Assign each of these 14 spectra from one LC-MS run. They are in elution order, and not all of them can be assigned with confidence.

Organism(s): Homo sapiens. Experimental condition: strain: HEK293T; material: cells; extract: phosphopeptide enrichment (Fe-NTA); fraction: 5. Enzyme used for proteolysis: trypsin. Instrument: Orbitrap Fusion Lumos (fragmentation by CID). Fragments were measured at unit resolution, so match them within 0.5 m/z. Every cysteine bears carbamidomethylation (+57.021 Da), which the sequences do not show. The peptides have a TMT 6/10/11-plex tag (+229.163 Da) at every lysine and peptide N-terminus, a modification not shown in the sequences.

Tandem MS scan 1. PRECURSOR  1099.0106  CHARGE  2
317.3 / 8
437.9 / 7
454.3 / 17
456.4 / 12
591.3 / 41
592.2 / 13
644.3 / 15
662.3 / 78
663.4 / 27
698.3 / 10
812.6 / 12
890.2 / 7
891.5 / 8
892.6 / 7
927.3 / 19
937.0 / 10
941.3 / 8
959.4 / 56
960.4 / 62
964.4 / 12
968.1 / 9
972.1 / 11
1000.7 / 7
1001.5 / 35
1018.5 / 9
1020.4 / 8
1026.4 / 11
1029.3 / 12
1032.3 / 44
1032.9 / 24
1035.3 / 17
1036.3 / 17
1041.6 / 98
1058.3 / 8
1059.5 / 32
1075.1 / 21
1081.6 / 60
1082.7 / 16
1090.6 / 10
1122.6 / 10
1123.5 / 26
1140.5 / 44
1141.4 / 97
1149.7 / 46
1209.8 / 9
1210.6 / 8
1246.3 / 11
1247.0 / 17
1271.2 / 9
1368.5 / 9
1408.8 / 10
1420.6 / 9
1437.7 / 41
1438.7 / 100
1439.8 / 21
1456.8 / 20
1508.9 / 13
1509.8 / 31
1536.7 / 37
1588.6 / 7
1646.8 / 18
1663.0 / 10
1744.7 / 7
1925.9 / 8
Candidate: SHHAPMS(+79.97)PGSSGGGGQPLAR (prob. 95%)
PTMs: phosphorylation on S7; Bonds covered: 10 of 19; From protein: AT-rich interactive domain-containing protein 1A (ARID1A, O14497)
Fragment assignments: b1 317.3, b2 454.3, y4 456.4, b3 591.3, b3 iso1 592.2, b4-H2O 644.3, b4 662.3, b4 iso1 663.4, y7 698.3, y9 812.6, b6 890.2, y19(2+) 941.3, b7-H3PO4 959.4, y12-NH3 1026.4, a7 1029.3, y13-H2O 1122.6, y13-NH3 1123.5, y13 1140.5, y15-H2O 1420.6, y16-H3PO4 1437.7, y15 1438.7, y15 iso1 1439.8, y17-H2O 1588.6

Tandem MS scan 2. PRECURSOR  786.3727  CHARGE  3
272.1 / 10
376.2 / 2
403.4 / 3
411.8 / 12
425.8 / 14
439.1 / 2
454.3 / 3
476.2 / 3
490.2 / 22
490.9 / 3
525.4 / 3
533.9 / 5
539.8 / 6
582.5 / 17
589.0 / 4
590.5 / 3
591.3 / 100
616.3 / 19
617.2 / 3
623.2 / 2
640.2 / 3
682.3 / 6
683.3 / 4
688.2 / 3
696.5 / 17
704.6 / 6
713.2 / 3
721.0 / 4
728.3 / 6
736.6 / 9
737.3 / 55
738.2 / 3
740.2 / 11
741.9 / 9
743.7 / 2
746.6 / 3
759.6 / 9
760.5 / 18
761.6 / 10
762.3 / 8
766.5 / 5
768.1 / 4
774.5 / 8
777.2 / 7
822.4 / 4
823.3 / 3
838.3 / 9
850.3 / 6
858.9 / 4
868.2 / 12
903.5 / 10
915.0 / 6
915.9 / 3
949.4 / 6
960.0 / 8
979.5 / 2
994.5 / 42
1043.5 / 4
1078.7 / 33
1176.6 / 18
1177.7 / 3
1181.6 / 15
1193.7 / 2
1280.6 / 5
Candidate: QGSNPHESDPLQGSAALS(+79.97)PR (prob. 99%)
PTMs: phosphorylation on S18; Bonds covered: 10 of 19; From protein: Homeobox protein DLX-6 (DLX6, P56179)
Fragment assignments: y2 272.1, b6(2+) 425.8, y3 439.1, y4-H3PO4 454.3, b7(2+) 490.2, y5-H3PO4 525.4, y11-H3PO4(2+) 539.8, b9-H2O(2+) 582.5, y11(2+) 589.0, b9(2+) 591.3, b4 616.3, b4 iso1 617.2, y5 623.2, b11(2+) 696.5, y8-H3PO4 740.2, b12(2+) 760.5, y8 838.3, b6 850.3, b15(2+) 868.2, b16(2+) 903.5, y9-NH3 949.4, b17(2+) 960.0, b7 979.5, b18-H3PO4(2+) 994.5, y11 1176.6, y11 iso1 1177.7, b9 1181.6, y12-H3PO4 1193.7, y13-H3PO4 1280.6

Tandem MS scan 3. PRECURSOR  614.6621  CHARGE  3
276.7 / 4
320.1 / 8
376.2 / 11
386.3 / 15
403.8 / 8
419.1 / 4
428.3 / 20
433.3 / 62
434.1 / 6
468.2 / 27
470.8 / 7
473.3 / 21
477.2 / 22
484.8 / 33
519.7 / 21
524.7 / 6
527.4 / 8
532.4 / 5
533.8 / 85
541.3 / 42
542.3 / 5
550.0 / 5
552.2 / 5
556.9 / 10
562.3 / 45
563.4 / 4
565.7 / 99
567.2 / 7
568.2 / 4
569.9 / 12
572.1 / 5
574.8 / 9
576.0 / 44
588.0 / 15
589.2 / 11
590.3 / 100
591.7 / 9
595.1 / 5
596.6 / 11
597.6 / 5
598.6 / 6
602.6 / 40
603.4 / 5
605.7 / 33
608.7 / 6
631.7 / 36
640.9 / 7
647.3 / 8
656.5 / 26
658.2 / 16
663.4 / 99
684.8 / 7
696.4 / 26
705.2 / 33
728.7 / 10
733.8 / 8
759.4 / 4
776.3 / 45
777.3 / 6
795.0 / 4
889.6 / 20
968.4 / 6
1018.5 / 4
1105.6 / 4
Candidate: RPS(+79.97)SSEIITEGK (prob. 60%) / RPSS(+79.97)SEIITEGK (prob. 25%) / RPSSS(+79.97)EIITEGK (prob. 10%)
Too few site-determining ions to place the modification firmly.
From protein: Sentrin-specific protease 7 (SENP7, Q9BQF6)
Fragment assignments for the first candidate: b3-H3PO4(2+) 276.7, b4-H3PO4(2+) 320.1, y1 376.2, b1 386.3, b6-H3PO4(2+) 428.3, y2 433.3, y2 iso1 434.1, b6-H2O(2+) 468.2, b6(2+) 477.2, b7-H3PO4(2+) 484.8, b7(2+) 533.8, b8-H3PO4(2+) 541.3, y3 562.3, y3 iso1 563.4, y9-H2O(2+) 588.0, b8(2+) 590.3, b9-H3PO4(2+) 591.7, b9(2+) 640.9, b10-H3PO4(2+) 656.5, y4 663.4, b11-H3PO4(2+) 684.8, b10-H2O(2+) 696.4, b10(2+) 705.2, y11(2+) 728.7, b11(2+) 733.8, y5 776.3, y5 iso1 777.3, y6 889.6, b7-H3PO4 968.4, y7 1018.5, y8 1105.6

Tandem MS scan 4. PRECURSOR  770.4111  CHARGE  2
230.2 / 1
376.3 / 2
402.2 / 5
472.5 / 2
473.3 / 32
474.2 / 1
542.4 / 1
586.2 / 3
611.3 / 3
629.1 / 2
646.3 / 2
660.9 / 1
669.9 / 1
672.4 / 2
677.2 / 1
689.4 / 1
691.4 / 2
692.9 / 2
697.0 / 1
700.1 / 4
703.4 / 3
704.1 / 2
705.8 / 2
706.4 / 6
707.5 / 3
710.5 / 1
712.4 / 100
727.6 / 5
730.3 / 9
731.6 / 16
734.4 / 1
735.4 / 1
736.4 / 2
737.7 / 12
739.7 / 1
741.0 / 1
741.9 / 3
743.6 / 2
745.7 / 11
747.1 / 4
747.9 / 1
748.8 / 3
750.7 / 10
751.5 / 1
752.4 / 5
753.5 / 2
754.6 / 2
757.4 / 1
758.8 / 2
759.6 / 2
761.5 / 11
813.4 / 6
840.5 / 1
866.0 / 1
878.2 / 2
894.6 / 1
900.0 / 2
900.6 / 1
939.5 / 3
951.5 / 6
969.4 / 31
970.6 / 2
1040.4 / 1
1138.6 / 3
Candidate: GDALNLSS(+79.97)PK (prob. 98%)
PTMs: phosphorylation on S8; Bonds covered: 4 of 9
Fragment assignments: y1 376.3, b2 402.2, y2 or b3 473.3, y3-H3PO4 542.4, b4 586.2, parent-H2O(2+) 761.5, b6 813.4, b8-H3PO4 or y7-H3PO4 969.4, y8 1138.6

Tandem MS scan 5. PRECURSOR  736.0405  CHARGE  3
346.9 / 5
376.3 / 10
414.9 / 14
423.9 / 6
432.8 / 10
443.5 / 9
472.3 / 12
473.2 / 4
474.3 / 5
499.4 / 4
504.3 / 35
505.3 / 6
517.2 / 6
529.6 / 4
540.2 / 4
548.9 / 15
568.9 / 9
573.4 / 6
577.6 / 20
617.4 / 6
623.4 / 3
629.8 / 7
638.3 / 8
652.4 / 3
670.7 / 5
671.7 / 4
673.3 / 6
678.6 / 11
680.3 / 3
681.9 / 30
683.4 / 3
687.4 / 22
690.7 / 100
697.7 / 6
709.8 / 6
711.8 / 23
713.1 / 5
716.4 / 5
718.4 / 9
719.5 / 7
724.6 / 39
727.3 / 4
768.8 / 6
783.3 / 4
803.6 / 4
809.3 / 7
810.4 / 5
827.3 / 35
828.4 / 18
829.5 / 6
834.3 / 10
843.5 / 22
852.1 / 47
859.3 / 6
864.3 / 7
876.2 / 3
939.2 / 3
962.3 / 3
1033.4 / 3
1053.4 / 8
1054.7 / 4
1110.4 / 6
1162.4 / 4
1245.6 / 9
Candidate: SS(+79.97)ITEPEGPNGPNIQK (prob. 70%) / S(+79.97)SITEPEGPNGPNIQK (prob. 15%) / SSIT(+79.97)EPEGPNGPNIQK (prob. 15%)
Too few site-determining ions to place the modification firmly.
From protein: Apoptosis-stimulating of p53 protein 2 (TP53BP2, Q13625)
Fragment assignments for the first candidate: y1 376.3, y5(2+) 414.9, y6(2+) 443.5, y2 504.3, y2 iso1 505.3, y8(2+) 548.9, y9(2+) 577.6, y3 617.4, b4-H2O 680.3, y11(2+) 690.7, b5-H2O 809.3, b5 827.3, b5 iso1 828.4, b14(2+) 852.1, b7 1053.4, b8 1110.4

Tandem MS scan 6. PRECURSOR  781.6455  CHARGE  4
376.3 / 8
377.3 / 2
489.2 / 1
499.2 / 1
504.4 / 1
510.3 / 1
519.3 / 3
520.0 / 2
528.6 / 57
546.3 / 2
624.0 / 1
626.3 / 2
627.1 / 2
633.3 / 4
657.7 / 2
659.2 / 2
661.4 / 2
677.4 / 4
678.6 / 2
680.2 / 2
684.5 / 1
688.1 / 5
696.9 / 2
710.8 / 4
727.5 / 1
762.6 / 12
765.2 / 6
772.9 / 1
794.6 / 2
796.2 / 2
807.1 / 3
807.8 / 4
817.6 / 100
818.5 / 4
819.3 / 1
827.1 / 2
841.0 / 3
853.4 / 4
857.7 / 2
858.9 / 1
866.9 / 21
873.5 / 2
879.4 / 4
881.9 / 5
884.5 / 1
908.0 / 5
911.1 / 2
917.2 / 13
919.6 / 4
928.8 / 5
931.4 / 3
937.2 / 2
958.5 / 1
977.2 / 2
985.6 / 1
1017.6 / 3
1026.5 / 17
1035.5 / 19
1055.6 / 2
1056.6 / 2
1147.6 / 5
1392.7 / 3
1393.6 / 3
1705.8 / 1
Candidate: TPT(+79.97)PSTPGDTQPNTPAPVPPAEDGIK (prob. 25%) / TPTPST(+79.97)PGDTQPNTPAPVPPAEDGIK (prob. 25%) / T(+79.97)PTPSTPGDTQPNTPAPVPPAEDGIK (prob. 20%) / TPTPS(+79.97)TPGDTQPNTPAPVPPAEDGIK (prob. 10%)
Too few site-determining ions to place the modification firmly.
Fragment assignments for the first candidate: y1 376.3, y1 iso1 377.3, y8(2+) 528.6, y3 546.3, y14(2+) 817.6, y15(2+) 866.9, b18(2+) 1035.5, y8 1055.6, b11 1392.7, b11 iso1 1393.6

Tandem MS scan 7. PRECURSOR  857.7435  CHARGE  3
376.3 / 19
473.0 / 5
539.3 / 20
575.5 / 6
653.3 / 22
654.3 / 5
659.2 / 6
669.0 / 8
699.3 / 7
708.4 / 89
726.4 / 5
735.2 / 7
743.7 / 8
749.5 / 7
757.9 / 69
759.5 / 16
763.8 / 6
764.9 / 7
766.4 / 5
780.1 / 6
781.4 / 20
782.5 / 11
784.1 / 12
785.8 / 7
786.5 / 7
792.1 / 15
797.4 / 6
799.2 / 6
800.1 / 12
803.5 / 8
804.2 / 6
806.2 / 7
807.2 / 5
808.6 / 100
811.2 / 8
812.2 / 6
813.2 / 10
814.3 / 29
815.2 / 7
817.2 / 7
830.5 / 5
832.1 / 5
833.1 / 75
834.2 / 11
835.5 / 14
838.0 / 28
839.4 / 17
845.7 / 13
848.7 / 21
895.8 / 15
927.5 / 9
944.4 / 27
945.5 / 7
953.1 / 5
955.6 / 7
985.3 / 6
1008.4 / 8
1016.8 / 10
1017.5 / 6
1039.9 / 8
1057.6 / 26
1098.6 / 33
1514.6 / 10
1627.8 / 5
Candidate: GQGT(+79.97)FDGEENAVLYQNYK (prob. 90%)
PTMs: phosphorylation on T4; Bonds covered: 6 of 17; From protein: Rho guanine nucleotide exchange factor 26 (ARHGEF26, Q96DR7)
Fragment assignments: y1 376.3, y2 539.3, y3 or b4 653.3, b11-H3PO4(2+) 659.2, b11-H2O(2+) 699.3, b11(2+) 708.4, b12(2+) 757.9, y4 781.4, y4 iso1 782.5, b13(2+) 814.3, b14(2+) 895.8, y5-NH3 927.5, y5 944.4, y5 iso1 945.5, b16(2+) 1016.8, y6 1057.6, b17(2+) 1098.6, b12 1514.6, b13 1627.8

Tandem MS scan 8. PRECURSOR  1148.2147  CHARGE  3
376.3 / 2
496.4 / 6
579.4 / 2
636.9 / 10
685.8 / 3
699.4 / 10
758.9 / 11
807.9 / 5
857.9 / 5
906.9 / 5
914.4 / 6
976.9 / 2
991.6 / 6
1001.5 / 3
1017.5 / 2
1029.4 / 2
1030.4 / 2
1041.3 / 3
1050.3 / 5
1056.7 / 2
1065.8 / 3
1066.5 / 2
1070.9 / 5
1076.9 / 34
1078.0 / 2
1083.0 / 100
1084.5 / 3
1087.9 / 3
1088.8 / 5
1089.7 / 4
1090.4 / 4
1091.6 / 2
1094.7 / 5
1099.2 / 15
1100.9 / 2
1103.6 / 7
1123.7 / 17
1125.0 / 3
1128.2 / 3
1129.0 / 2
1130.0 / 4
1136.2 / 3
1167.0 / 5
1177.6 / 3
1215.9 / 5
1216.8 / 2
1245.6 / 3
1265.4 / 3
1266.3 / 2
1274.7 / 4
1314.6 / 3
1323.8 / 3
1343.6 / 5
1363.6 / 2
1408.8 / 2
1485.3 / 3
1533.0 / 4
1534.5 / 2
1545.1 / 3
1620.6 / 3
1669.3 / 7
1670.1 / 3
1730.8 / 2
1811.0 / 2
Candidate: YQKLPS(+79.97)DEDES(+79.97)GTEESDNTPLLK (prob. 85%) / YQKLPS(+79.97)DEDESGT(+79.97)EESDNTPLLK (prob. 5%)
Too few site-determining ions to place the modification firmly.
PTMs: phosphorylation on S6 and phosphorylation on S11; Bonds covered: 10 of 22; From protein: Kinase D-interacting substrate of 220 kDa (KIDINS220, Q9ULH0)
Fragment assignments for the first candidate: y1 376.3, b4(2+) 496.4, b6-H3PO4(2+) 579.4, b7-H3PO4(2+) 636.9, b7(2+) 685.8, y4 699.4, b9-H3PO4(2+) 758.9, b9(2+) 807.9, b11-H3PO4(2+) 906.9, y6 914.4, b4 991.6, b5 1088.8, b5 iso1 1089.7, y17(2+) 1094.7, b14(2+) 1099.2, y18-H3PO4(2+) 1129.0, y19-H3PO4(2+) 1177.6, b17-H3PO4(2+) 1215.9, y9 1245.6, b19-H3PO4(2+) 1323.8, b19-H2O(2+) 1363.6, b22-H3PO4(2+) 1485.3, y12 1533.0, y14-H3PO4 1730.8

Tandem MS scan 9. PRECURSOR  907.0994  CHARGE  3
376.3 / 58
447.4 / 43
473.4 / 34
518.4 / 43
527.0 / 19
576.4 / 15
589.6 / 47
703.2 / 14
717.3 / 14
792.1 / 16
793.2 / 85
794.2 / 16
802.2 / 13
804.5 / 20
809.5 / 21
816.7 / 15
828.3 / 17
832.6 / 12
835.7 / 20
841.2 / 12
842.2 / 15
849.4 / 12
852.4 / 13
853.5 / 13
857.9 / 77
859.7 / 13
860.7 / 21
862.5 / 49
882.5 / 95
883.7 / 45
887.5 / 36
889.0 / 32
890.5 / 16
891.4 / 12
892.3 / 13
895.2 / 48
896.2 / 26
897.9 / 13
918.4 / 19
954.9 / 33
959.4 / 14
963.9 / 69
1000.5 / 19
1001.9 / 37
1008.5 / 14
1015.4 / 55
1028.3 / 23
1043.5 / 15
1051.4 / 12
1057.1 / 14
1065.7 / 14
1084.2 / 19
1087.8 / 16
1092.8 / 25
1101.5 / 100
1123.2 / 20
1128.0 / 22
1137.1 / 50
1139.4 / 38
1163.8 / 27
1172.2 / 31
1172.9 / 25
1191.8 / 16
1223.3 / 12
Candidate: VSS(+79.97)PLPS(+79.97)PSAMTDAANSQAAAK (prob. 50%) / VSS(+79.97)PLPSPS(+79.97)AMTDAANSQAAAK (prob. 15%) / VS(+79.97)SPLPS(+79.97)PSAMTDAANSQAAAK (prob. 10%) / VSS(+79.97)PLPSPSAMT(+79.97)DAANSQAAAK (prob. 5%)
Too few site-determining ions to place the modification firmly.
Fragment assignments for the first candidate: y1 376.3, y2 447.4, y3 518.4, y4 589.6, y6 804.5, b15-H3PO4(2+) 852.4, b6 890.5, y7 918.4, b7-H3PO4 959.4, y17(2+) 963.9, b17(2+) 1001.9, b18-H2O(2+) 1057.1, b19(2+) 1101.5, b20-H2O(2+) 1128.0, b20(2+) 1137.1, b21(2+) 1172.9

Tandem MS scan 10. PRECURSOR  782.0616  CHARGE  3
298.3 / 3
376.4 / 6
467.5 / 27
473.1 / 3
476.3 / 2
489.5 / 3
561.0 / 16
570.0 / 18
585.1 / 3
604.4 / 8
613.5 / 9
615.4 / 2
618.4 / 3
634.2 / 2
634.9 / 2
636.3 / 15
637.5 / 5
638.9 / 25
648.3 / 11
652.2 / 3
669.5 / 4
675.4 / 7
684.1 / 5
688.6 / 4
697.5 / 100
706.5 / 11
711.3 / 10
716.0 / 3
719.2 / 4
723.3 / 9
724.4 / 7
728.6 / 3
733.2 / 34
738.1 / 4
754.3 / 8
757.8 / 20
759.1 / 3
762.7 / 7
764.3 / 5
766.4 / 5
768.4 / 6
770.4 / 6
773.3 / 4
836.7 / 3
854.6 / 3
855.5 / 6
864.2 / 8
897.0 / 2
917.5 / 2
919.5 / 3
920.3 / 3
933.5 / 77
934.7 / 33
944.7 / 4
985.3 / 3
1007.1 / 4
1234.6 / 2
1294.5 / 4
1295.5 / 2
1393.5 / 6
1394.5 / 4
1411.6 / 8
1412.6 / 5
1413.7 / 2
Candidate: APSEEDSLS(+79.97)SVPISPYK (prob. 30%) / APSEEDS(+79.97)LSSVPISPYK (prob. 30%) / APS(+79.97)EEDSLSSVPISPYK (prob. 25%)
Too few site-determining ions to place the modification firmly.
From protein: Small ribosomal subunit protein mS40 (MRPS18B, Q9Y676)
Fragment assignments for the first candidate: y1 376.4, y6(2+) 467.5, b9(2+) 613.5, y3-H2O 618.4, y3 636.3, y3 iso1 637.5, b11-H2O(2+) 697.5, b11(2+) 706.5, y4 723.3, y6 933.5, y6 iso1 934.7, b10-H2O 1294.5, b10-H2O iso1 1295.5, b11 1411.6, b11 iso1 1412.6

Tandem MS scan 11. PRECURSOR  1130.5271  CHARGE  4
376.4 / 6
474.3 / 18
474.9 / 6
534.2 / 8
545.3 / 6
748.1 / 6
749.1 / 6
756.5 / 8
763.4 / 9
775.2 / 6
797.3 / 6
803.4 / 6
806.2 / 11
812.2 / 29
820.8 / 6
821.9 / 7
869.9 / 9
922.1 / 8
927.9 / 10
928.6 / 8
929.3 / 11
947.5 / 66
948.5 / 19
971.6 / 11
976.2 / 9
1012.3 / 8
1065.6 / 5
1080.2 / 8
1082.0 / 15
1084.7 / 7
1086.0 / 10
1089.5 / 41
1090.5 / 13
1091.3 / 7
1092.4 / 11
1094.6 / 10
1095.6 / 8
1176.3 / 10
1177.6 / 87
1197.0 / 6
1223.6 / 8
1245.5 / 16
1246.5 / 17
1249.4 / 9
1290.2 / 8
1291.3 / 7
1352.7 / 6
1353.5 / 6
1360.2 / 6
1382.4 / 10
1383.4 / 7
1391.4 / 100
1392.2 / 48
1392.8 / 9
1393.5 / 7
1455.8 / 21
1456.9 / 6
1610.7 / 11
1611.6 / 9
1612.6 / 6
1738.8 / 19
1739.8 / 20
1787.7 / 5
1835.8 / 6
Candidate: NQMGDSNISS(+79.97)PGLQPSTQLSNLGSTETLEEM(+15.99)PSGSQDK (prob. 80%) / NQMGDSNIS(+79.97)SPGLQPSTQLSNLGSTETLEEM(+15.99)PSGSQDK (prob. 10%)
Too few site-determining ions to place the modification firmly.
From protein: mRNA-decapping enzyme 1A (DCP1A, Q9NPI6)
Fragment assignments for the first candidate: y1 376.4, y2-NH3 or y7(2+) 474.3, b8(2+) 545.3, y5 763.4, y7 947.5, b8 1089.5, b8 iso1 1090.5, y8 1094.6, y8 iso1 1095.6, b20(2+) or y20-NH3(2+) 1176.3, y9 1223.6, b10-H3PO4 1245.5, y10 1352.7, y24(2+) 1391.4, b13 1610.7, b13 iso1 1611.6, b14 1738.8, b14 iso1 1739.8, b15 1835.8

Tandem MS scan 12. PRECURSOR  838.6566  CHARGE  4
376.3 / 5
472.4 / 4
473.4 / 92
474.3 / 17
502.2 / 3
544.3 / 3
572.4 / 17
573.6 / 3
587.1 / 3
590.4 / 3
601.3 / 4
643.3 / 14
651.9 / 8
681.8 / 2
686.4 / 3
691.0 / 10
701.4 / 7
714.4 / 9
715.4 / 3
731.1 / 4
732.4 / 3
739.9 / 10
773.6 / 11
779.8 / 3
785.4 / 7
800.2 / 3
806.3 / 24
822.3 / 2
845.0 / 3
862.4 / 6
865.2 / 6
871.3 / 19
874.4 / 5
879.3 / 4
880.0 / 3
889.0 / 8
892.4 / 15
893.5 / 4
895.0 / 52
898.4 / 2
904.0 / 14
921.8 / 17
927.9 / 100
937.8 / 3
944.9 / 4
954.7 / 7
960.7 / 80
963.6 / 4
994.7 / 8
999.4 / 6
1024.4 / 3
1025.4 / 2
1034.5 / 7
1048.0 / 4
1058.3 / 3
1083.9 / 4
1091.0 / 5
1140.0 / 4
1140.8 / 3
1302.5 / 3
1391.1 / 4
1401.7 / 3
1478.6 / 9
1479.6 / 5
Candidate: TENGTCPS(+79.97)PPQPLS(+79.97)PAAALGSGSAAAVPK (prob. 90%)
PTMs: phosphorylation on S8 and phosphorylation on S14; Bonds covered: 12 of 28; From protein: Forkhead box protein C1 (FOXC1, Q12948)
Fragment assignments: y1 376.3, y2 473.4, y2 iso1 474.3, y3 572.4, y3 iso1 573.6, y4 643.3, b11-H3PO4(2+) 691.0, y5 714.4, y5 iso1 715.4, b5 732.4, y15-H2O(2+) or b11(2+) 739.9, y6 785.4, b6-H2O 874.4, b14-H3PO4(2+) 879.3, y17(2+) 889.0, b6 892.4, b6 iso1 893.5, b15-H3PO4(2+) 927.9, b16-H3PO4(2+) 963.6, b18-H3PO4(2+) 1034.5, b17(2+) 1048.0, b19-H3PO4(2+) 1091.0, b19(2+) 1140.0, b11 1478.6, b11 iso1 1479.6

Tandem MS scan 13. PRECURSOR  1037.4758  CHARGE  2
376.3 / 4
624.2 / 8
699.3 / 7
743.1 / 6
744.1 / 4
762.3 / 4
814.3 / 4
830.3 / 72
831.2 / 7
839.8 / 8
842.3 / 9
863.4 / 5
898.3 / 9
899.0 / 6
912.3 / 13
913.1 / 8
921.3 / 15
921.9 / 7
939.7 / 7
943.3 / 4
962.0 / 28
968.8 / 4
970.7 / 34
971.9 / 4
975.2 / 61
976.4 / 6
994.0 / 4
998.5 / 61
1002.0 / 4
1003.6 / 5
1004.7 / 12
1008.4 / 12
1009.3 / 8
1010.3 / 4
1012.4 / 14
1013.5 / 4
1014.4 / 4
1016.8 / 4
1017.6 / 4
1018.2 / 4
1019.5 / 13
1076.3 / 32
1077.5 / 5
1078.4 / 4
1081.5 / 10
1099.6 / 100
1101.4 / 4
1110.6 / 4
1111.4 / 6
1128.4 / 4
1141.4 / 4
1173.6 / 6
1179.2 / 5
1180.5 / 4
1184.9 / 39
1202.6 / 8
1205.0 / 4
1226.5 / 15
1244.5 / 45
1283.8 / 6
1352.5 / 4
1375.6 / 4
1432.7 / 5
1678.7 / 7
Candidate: ILDQMPATPSS(+79.97)PMYVD (prob. 85%)
PTMs: phosphorylation on S11; Bonds covered: 7 of 15; From protein: Dual specificity mitogen-activated protein kinase kinase 4 (MAP2K4, P45985)
Fragment assignments: y5 624.2, b4 699.3, b5 830.3, b5 iso1 831.2, y8 975.2, y8 iso1 976.4, b7 998.5, y9 1076.3, y9 iso1 1077.5, b8-H2O 1081.5, b8 1099.6, y11-H2O 1226.5, y11 1244.5, b10 1283.8, b11-H3PO4 1352.5, y12 1375.6, b11-H2O 1432.7, b13 1678.7

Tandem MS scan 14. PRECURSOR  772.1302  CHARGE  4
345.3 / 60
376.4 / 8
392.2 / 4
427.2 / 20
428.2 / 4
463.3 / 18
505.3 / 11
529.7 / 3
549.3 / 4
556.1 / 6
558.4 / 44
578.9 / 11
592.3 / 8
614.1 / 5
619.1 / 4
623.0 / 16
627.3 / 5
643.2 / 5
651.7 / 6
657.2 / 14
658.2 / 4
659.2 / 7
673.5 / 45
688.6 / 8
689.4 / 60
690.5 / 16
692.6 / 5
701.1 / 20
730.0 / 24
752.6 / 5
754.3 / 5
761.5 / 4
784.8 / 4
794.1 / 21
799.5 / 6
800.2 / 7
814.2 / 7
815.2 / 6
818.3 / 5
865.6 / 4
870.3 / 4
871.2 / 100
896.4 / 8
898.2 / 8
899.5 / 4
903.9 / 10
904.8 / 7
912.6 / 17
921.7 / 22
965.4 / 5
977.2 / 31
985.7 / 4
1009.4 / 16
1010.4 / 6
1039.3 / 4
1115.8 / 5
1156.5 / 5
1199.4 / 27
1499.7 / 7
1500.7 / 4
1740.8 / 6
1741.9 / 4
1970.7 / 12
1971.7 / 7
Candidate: QGSS(+79.97)LNLFEDVQITEPEAEPESK (prob. 55%) / QGS(+79.97)SLNLFEDVQITEPEAEPESK (prob. 45%)
Too few site-determining ions to place the modification firmly.
From protein: Rab11 family-interacting protein 1 (RAB11FIP1, Q6WKZ4)
Fragment assignments for the first candidate: y4(2+) 345.3, y1 376.4, y2 463.3, b7(2+) 505.3, y8(2+) 558.4, b8(2+) 578.9, y3 592.3, y9(2+) 623.0, y10(2+) 673.5, y4 689.4, y4 iso1 690.5, b10(2+) or b11-H3PO4(2+) 701.1, y11(2+) 730.0, a5 754.3, y12(2+) 794.1, y5 818.3, b13(2+) 871.2, b6 896.4, b14-H2O(2+) 912.6, b14(2+) 921.7, y15(2+) 965.4, b15-H2O(2+) 977.2, b7 1009.4, b7 iso1 1010.4, y16(2+) 1039.3, b8 1156.5, b19(2+) 1199.4, b11 1499.7, b11 iso1 1500.7, b13 1740.8, b13 iso1 1741.9, b15 1970.7, b15 iso1 1971.7